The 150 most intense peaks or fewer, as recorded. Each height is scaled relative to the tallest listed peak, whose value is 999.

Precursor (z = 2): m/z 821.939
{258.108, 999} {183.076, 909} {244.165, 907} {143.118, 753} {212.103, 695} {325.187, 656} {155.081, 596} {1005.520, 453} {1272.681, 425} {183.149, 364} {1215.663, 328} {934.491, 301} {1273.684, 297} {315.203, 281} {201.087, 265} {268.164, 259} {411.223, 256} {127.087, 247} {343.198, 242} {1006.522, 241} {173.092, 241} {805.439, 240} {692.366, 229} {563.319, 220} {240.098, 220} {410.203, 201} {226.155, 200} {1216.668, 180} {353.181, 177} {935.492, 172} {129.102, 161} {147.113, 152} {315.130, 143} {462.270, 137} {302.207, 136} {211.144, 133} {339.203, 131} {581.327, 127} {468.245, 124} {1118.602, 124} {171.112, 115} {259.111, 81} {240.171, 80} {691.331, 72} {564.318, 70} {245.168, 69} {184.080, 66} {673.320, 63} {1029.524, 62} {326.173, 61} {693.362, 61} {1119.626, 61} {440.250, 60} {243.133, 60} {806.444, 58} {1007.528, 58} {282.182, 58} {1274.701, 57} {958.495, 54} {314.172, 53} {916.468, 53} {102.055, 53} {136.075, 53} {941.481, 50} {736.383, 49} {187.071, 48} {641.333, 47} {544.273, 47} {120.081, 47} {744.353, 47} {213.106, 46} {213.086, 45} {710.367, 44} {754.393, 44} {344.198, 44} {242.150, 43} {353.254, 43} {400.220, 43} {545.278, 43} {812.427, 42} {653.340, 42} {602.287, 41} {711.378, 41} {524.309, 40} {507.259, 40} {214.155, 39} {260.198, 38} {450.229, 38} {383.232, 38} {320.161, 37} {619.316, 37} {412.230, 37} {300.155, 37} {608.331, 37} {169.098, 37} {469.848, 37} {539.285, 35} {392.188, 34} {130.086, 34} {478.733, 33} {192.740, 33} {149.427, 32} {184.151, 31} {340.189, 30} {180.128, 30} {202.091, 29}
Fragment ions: 147.113 [y1] | 244.165 [y2] | 315.203 [y3] | 462.270 [y4] | 563.319 [y5] | 692.366 [y6] | 805.439 [y7] | 934.491 [y8] | 1005.520 [y9] | 1118.602 [y10] | 1215.663 [y11] | 608.331 [y11²⁺] | 1272.681 [y12] | 201.087 [b2] | 258.108 [b3] | 129.102 [y1-H2O] | 130.086 [y1-NH3] | 226.155 [y2-H2O] | 916.468 [y8-H2O] | 183.076 [b2-H2O] | 240.098 [b3-H2O] | 353.181 [b4-H2O] | 410.203 [b5-H2O] | 507.259 [b6-H2O] | 102.055 [a1] | 173.092 [a2] | 127.087 [internal-GP-CO] | 143.118 [internal-GI-CO] | 155.081 [internal-GP] | 169.098 [internal-AP] | 171.112 [internal-GI] | 183.149 [internal-PL-CO] | 211.144 [internal-PL] | 242.150 [internal-AGI] | 243.133 [internal-EL] | 268.164 [internal-IGP] | 282.182 [internal-PLA] | 314.172 [internal-LAE] | 320.161 [internal-TFA] | 325.187 [internal-GIGP] | 339.203 [internal-GPLA] | 411.223 [internal-PLAE] | 524.309 [internal-PLAEL] | 120.081 [Imm-F] | 184.080 [b2-H2O+i] | 184.151 [internal-PL-CO+i] | 202.091 [b2+i] | 245.168 [y2+i] | 259.111 [b3+i] | 412.230 [internal-PLAE+i] | 564.318 [y5+i] | 806.444 [y7+i] | 935.492 [y8+i] | 1006.522 [y9+i] | 1007.528 [y9+2i] | 1216.668 [y11+i] | 1273.684 [y12+i]
Rank 1: EAGIGPLAELETFAPK, probability 0.99
Modified residues: none
Molecular formula: C75H119N17O24
Bonds covered: 14 of 15
Order not fixed by the main ion series: E1-A2

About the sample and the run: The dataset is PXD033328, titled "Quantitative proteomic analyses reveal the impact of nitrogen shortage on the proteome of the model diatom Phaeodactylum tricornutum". The sample material stems from Phaeodactylum tricornutum. Protease used: trypsin. MS/MS on Q Exactive HF, fragmentation by HCD.